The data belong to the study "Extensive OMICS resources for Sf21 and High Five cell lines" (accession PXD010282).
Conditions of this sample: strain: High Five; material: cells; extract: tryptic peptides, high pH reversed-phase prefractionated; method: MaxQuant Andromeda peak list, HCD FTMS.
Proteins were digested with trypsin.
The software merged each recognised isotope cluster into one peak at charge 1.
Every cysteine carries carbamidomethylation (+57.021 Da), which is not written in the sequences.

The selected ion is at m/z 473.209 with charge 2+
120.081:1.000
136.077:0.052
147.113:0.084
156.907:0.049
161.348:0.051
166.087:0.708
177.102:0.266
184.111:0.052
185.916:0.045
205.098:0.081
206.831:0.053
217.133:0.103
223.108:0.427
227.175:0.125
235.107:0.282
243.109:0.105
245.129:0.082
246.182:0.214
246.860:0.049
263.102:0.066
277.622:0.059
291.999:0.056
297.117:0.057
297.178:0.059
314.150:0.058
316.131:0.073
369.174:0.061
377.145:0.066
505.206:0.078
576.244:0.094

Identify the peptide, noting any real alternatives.
  DFNQAFGF (prob. 99%)

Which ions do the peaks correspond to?
120.081 immonium F; 166.087 y1; 205.098 y2-H2O; 223.108 y2; 235.107 a2; 243.109 NQ internal; 263.102 b2; 377.145 b3; 505.206 b4; 576.244 b5